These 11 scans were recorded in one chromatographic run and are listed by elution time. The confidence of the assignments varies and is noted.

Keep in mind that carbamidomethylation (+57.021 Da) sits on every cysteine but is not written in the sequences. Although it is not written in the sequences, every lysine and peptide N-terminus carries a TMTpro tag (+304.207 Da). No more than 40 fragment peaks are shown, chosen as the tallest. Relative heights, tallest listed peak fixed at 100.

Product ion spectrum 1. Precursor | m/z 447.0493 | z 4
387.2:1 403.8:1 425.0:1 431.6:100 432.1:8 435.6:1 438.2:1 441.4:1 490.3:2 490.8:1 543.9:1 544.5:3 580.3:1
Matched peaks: nothing assigned
Peptide: none found

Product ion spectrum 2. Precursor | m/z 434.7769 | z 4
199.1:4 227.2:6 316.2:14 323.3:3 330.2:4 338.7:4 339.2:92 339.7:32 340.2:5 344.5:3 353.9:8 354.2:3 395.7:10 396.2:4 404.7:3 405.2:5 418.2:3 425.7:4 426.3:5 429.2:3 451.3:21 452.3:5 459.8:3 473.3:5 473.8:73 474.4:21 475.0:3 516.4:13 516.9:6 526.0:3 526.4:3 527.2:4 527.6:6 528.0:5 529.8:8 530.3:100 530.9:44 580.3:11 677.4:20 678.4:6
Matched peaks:
339.7	y3^2
395.7	y4^2
451.3	y1
452.3	y1+i
473.8	b5^2
530.3	b6^2
530.9	y6^2
677.4	y3
678.4	y3+i
Peptide: EEIRNIILK - 0.70

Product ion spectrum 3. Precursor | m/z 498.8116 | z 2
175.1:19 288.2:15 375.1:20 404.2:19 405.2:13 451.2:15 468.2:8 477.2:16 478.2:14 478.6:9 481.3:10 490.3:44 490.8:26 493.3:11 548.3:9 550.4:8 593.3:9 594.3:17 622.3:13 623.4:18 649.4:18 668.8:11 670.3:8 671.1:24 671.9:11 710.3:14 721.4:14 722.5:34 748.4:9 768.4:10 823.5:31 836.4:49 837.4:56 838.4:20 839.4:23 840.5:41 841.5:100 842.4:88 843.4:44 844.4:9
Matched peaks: nothing assigned
Peptide: no peptide assigned

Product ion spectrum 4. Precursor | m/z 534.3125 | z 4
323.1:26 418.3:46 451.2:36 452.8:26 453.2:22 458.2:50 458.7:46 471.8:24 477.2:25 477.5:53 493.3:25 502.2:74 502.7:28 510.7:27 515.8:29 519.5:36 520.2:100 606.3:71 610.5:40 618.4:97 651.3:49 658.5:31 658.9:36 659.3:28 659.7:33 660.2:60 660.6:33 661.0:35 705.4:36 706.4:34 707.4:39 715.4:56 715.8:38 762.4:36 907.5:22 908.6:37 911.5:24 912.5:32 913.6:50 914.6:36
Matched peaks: nothing assigned
Peptide: unidentified

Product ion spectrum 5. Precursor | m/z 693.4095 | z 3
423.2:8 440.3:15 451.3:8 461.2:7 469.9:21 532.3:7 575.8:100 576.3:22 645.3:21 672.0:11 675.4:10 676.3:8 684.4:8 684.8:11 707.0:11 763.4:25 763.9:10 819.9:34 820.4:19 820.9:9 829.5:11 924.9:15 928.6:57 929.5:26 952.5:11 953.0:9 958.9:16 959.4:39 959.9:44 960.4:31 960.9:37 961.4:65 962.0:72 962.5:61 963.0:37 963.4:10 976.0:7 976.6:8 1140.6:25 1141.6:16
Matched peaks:
423.2	y4-17
440.3	y4
461.2	b2
469.9	b6^2
532.3	b3
575.8	b8^2
645.3	b4
707.0	b10^2
763.4	b11^2
819.9	b12^2
829.5	y7
928.6	y8
929.5	y8+i
952.5	b15^2
1140.6	y10
1141.6	y10+i
Peptide: GVALHRPDVYLLPPAR - 0.99
Modified residues: only the fixed ones
Formula: C90[13C]7H157N25[15N]2O23
Calculated mass: 2077.2121 Da
Precursor error: -2.6 ppm
Cleavages seen: 10 of 15
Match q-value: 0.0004
Order taken from the database: G1-V2, H5-R6, P7-D8, P13-A15

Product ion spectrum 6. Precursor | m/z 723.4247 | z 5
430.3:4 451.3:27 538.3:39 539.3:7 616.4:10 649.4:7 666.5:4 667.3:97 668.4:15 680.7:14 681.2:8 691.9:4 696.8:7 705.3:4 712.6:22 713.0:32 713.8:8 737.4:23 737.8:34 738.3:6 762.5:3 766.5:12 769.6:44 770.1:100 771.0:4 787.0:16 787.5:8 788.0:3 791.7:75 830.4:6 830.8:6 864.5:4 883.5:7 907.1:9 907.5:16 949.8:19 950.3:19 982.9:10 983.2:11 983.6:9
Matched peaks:
451.3	y1
538.3	y2
539.3	y2+i
616.4	b3
649.4	y3-18
667.3	y3
668.4	y3+i
691.9	b11^2
766.5	y4
883.5	b6
907.5	b21^3
983.2	b23^3
Peptide: VLVPGIPGHHAAIKPAPPQTEQVESK - 0.98
Modified residues: only the fixed ones
Formula: C146[13C]21H273N37[15N]6O44
Calculated mass: 3612.0973 Da
Precursor error: -2.8 ppm
Cleavages seen: 8 of 25
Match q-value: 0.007
Order taken from the database: V1-V3, P4-I6, P7-A11, A12-E21

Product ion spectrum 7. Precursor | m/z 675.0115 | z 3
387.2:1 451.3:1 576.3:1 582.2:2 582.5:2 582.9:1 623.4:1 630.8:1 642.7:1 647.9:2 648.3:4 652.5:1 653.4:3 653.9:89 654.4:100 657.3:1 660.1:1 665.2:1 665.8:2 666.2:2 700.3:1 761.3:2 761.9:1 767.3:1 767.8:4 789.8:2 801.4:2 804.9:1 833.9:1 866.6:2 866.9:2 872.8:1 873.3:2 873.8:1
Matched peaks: nothing assigned
Peptide: none found

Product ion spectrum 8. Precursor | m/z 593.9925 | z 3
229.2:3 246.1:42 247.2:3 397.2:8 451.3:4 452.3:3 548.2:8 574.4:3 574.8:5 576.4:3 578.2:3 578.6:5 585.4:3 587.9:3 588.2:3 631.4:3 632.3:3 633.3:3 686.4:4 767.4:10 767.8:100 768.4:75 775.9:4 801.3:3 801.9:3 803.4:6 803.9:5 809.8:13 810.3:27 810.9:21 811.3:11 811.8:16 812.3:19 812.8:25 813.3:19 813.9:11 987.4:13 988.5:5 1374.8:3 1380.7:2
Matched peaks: nothing assigned
Peptide: no confident match

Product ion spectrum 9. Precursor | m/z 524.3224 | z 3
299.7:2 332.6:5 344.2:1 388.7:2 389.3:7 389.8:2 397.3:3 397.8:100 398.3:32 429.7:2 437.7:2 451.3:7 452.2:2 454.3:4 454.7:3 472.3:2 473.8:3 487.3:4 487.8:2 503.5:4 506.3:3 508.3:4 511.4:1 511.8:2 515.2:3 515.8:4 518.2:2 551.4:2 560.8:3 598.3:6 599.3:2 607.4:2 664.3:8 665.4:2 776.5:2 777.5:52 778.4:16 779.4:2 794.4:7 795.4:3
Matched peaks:
299.7	y2^2
397.8	y4^2
437.7	b5^2
451.3	y1
454.3	y5^2
487.3	b6^2
551.4	b2
598.3	y2
599.3	y2+i
664.3	b3
665.4	b3+i
777.5	b4
778.4	b4+i
794.4	y4
795.4	y4+i
Peptide: M[Oxidation]VLLPVM[Oxidation]K - 0.99
Modified residues: oxidation on M1 and oxidation on M7
Formula: C59[13C]14H129N11[15N]4O17S2
Calculated mass: 1569.9483 Da
Precursor error: -1.9 ppm
Cleavages seen: 6 of 7
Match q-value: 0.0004
Order taken from the database: M1-V2

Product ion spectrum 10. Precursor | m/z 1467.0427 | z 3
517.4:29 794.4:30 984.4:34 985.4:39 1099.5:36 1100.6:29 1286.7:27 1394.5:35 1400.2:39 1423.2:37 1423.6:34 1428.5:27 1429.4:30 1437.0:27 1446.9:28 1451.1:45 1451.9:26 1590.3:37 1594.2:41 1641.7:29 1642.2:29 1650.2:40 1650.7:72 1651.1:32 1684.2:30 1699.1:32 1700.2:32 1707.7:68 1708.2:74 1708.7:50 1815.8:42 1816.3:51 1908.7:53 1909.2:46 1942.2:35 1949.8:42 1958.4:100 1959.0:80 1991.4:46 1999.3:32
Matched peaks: nothing assigned
Peptide: unidentified

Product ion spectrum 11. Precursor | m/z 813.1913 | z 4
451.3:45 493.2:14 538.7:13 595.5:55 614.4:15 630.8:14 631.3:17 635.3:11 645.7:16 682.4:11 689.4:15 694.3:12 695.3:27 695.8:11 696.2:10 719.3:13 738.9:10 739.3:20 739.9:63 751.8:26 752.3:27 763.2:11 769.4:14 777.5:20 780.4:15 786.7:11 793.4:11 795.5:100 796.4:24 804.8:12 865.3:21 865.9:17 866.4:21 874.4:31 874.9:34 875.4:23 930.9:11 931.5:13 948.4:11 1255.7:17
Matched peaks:
451.3	y1
595.5	b8^2
614.4	y2
689.4	b4
752.3	b11^2
874.9	y12^2
930.9	y13^2
Peptide: EALAQCVLAEIPQQVVGYFNTYK - 0.60

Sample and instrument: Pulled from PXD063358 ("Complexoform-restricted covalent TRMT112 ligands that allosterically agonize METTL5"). Organism: Homo sapiens. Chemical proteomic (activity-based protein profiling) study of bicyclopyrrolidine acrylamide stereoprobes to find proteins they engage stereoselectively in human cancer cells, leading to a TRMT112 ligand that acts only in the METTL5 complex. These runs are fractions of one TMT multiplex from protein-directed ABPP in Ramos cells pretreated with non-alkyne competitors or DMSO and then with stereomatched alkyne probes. Ramos cells treated with competitors (50 µM, 3 h) then alkyne probes (10 µM, 1 h); lysate click-conjugated to biotin-azide, streptavidin-enriched, on-bead trypsin digest, TMT labelled, fractionated; C18 nanoLC, Orbitrap MS3-based TMT quantification. The sample: strain: Ramos; material: cells; extract: streptavidin enrichment of probe-labelled proteins (protein-directed ABPP); method: TMT multiplex, MS3, Orbitrap; multiplexed conditions: DMSO or competitors FWG-1A, FWG-1B, FWG-2A, FWG-2B (50 µM, 3 h) followed by alkyne probes FWG-3A, FWG-3B, FWG-4A, FWG-4B (10 µM, 1 h); fraction: 10. Enzyme used for proteolysis: trypsin. The technique used to fragment the peptides was CID. The fragment scans are low resolution (about ±0.5 m/z).